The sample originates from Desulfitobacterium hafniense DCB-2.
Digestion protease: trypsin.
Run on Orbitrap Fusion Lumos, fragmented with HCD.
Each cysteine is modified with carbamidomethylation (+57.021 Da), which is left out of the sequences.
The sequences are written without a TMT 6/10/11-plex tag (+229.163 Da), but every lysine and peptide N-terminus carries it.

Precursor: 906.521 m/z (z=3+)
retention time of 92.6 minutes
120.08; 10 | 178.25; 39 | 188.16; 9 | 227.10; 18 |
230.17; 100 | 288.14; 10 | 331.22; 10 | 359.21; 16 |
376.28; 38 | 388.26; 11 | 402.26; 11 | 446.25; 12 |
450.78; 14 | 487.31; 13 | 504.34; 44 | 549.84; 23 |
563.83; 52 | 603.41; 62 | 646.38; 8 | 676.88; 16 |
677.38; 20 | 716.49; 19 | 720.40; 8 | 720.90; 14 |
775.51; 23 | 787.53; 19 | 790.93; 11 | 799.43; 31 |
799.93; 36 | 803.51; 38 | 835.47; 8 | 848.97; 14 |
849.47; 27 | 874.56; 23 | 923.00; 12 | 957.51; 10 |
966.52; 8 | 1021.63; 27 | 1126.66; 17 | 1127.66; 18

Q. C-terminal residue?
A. K, lysine.

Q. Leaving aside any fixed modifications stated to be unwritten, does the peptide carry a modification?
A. No, there is none to report.

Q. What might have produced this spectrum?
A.
  ESKPPEPESTGVFSAIVQK (very high)

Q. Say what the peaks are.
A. 120.08 immonium F, 227.10 int. PE, 230.17 tag ion, 331.22 a1, 359.21 b1, 376.28 y1, 402.26 b3²⁺, 446.25 b2, 450.78 b4²⁺, 487.31 y2-NH3, 504.34 y2, 563.83 b6²⁺, 603.41 y3, 676.88 b8²⁺, 677.38 b8²⁺ 13C, 716.49 y4, 720.40 b9²⁺, 720.90 b9²⁺ 13C, 775.51 a3, 787.53 y5, 799.43 b11²⁺, 799.93 b11²⁺ 13C, 803.51 b3, 848.97 b12²⁺, 849.47 b12²⁺ 13C, 874.56 y6, 957.51 b14-NH3²⁺, 1021.63 y7, 1126.66 b6, 1127.66 y17-H2O²⁺

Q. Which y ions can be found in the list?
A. y1, y2, y3, y4, y5, y6 and y7.